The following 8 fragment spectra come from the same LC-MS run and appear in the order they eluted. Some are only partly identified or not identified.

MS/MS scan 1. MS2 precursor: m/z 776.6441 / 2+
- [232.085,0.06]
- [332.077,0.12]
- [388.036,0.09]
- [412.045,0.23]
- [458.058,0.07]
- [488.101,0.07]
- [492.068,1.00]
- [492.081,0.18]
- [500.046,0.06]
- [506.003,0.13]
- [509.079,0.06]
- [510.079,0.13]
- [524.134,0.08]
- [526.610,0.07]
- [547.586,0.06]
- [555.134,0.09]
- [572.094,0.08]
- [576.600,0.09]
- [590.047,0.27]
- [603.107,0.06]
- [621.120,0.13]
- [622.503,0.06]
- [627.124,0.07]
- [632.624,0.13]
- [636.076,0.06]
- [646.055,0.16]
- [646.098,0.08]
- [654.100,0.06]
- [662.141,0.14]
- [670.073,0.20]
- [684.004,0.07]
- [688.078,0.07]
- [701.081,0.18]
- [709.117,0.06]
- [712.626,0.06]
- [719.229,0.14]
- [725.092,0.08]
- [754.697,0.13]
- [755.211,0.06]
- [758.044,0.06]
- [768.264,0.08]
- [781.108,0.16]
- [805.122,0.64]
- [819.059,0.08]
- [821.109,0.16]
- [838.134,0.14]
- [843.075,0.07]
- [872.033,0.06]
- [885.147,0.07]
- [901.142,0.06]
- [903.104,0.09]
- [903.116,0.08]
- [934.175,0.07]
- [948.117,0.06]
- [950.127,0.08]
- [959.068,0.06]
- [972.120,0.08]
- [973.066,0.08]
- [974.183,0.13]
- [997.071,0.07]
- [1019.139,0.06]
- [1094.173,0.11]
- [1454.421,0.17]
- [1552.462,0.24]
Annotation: none made
Putative IDs: unassigned

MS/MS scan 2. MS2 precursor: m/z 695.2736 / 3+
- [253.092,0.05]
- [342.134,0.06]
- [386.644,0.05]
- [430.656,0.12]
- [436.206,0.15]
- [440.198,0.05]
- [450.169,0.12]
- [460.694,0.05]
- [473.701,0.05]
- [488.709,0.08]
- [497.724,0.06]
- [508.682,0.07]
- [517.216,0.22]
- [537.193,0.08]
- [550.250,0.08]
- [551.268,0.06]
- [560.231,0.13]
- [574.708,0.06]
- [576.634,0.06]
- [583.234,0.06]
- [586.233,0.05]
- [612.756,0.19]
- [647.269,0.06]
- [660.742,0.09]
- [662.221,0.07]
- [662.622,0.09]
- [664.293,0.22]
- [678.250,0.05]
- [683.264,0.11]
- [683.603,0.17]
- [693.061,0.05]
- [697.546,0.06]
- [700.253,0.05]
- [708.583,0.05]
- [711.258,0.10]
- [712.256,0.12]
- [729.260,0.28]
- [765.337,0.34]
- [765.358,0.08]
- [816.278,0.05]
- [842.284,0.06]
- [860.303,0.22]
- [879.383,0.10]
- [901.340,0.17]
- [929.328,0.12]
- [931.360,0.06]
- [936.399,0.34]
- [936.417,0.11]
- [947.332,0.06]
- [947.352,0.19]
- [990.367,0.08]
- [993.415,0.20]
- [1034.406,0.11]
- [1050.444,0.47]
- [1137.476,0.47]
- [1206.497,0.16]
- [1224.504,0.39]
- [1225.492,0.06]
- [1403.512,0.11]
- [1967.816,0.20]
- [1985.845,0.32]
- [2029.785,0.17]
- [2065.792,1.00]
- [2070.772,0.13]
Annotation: none made
Putative IDs: unknown

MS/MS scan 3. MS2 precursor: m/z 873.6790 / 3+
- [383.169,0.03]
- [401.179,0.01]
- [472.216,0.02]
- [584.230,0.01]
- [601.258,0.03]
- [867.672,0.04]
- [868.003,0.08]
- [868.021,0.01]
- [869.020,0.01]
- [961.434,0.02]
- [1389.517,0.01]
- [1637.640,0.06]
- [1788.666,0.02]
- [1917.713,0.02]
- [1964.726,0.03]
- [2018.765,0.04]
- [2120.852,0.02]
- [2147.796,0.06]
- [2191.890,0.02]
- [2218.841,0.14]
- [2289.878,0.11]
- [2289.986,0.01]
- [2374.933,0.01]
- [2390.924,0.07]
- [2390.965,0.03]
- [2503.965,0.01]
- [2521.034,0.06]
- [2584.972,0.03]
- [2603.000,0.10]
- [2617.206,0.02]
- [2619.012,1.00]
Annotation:
  2619.012 p+
  2218.841 y21+
  2289.878 y22+
  868.003 p-NH3+++
  2390.924 y23+
  2147.796 y20+
  2018.765 y19+
  867.672 p-H2O+++
  383.169 b4-H2O+
  601.258 b6+
  472.216 b5+
  1917.713 y18+
  2191.890 y22-H3PO4+
  1788.666 y17+
  2120.852 y21-H3PO4+
  401.179 b4+
  584.230 b6-NH3+
Putative IDs:
  NNTAAETEDDESDGEDRGGGTS(ph)GVR (prob. 0.40)
  NNTAAETEDDESDGEDRGGGT(ph)SGVR (prob. 0.25)
  NNTAAETEDDES(ph)DGEDRGGGTSGVR (prob. 0.20)
Too few site-determining ions to place the modification firmly.
Protein's organism: Homo sapiens

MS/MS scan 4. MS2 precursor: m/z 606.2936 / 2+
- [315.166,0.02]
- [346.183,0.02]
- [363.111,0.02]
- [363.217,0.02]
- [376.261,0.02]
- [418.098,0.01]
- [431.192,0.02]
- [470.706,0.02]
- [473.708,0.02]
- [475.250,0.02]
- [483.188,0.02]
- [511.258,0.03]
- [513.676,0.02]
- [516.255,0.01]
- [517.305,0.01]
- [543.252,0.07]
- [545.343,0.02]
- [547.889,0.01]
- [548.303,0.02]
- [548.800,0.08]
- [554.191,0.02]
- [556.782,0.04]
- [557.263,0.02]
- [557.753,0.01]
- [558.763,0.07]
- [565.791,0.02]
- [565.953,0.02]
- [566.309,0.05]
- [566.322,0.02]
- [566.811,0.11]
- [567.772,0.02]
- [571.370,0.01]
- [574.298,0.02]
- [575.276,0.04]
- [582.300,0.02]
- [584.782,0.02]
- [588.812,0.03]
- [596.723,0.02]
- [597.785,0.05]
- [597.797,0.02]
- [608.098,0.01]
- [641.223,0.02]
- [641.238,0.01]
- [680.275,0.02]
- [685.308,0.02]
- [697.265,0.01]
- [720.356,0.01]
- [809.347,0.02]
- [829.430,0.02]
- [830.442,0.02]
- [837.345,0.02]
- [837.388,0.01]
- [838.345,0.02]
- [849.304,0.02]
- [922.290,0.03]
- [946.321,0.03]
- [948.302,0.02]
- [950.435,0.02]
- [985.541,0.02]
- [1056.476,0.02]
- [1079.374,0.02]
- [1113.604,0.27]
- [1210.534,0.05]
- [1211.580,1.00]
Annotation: none made
Putative IDs: unknown

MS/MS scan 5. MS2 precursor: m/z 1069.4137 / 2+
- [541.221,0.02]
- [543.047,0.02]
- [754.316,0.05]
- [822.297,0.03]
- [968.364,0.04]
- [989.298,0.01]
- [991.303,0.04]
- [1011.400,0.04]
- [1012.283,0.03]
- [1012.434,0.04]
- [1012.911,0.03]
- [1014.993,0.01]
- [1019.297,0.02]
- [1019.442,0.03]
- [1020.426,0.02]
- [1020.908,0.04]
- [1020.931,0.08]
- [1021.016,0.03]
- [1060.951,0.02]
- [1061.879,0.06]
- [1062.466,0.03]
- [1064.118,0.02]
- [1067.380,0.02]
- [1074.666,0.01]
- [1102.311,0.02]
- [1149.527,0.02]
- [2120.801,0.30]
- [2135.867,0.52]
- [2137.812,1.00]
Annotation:
  2137.812 p+
  822.297 y6+
  1020.426 p-H3PO4++
  1149.527 b10+
  989.298 y7+
Putative IDs:
  HYAVFLSEDSS(ph)DDEC(cam)QR (prob. 0.55)

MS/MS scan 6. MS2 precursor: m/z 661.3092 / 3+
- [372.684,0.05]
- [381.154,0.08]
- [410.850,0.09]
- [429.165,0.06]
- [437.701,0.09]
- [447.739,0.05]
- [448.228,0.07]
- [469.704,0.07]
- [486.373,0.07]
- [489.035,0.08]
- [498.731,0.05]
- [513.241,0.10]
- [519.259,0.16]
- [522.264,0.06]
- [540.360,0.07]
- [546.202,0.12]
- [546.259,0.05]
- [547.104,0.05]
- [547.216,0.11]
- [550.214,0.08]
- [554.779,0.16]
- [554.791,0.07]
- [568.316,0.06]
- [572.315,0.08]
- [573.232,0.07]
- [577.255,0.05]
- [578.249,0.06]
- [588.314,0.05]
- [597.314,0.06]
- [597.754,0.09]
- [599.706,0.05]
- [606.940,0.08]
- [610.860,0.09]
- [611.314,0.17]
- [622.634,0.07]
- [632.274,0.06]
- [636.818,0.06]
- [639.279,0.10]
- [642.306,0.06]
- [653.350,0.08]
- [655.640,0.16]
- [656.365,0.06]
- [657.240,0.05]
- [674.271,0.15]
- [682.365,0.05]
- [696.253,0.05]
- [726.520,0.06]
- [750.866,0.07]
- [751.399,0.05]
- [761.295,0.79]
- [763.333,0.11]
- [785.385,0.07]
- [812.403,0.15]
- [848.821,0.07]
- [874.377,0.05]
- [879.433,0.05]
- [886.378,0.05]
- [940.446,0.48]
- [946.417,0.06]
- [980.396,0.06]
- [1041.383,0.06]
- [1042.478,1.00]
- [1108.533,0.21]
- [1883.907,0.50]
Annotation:
  1042.478 y8+
  761.295 y5+
  940.446 b10+
  1108.533 b12+
  611.314 b13++
  519.259 b11++
  554.779 b12++
  655.640 p-NH3+++
  674.271 y4+
  546.202 y3+
  437.701 y6++
  381.154 y5++
  568.316 b6+
  874.377 y6+
  682.365 b8+
  577.255 y9-H2O++
  546.259 b12-NH3++
  657.240 y4-NH3+
Putative IDs:
  LRGPSGGGEEPALSQY(ph)QR (prob. 0.90)
Calculated mass: 1980.9055 Da | Mass error: +0.2 ppm | Matched intensity: 51% | Protein's organism: Homo sapiens

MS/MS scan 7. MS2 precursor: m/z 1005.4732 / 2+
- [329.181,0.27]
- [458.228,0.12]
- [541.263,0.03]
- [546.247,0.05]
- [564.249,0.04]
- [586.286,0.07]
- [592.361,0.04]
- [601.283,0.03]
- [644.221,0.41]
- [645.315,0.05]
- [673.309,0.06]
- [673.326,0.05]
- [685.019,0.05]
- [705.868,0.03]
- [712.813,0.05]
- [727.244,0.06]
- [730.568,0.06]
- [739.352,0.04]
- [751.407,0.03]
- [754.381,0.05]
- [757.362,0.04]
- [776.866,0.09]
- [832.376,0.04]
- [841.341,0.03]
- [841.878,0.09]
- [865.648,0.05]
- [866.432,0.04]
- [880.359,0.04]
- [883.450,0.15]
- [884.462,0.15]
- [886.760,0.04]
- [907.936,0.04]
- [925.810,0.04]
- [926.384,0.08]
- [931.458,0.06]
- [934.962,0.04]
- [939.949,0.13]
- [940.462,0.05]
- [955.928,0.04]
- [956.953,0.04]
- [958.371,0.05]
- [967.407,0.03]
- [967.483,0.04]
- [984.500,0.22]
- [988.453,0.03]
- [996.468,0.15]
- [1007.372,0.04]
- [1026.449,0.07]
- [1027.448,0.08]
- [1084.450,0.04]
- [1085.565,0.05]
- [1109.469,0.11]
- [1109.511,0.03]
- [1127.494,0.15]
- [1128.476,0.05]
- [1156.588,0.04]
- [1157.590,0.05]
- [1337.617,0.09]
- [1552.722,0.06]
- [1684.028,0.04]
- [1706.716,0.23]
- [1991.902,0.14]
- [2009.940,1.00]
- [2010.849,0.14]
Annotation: none made
Putative IDs: no reliable match

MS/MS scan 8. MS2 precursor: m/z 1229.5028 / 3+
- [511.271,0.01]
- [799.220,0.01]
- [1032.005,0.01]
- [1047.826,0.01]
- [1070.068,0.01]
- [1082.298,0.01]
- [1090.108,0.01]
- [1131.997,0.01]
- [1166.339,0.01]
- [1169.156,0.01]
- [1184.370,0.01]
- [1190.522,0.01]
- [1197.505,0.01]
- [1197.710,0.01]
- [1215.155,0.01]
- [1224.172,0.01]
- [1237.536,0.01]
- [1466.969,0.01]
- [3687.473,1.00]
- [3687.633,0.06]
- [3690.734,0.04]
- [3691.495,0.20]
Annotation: none made
Putative IDs: no reliable match

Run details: The sample was prepared from Homo sapiens. The sample: strain: HEK293T; material: cell lysate; extract: TiO2 phosphopeptide enrichment. Enzyme used for proteolysis: trypsin.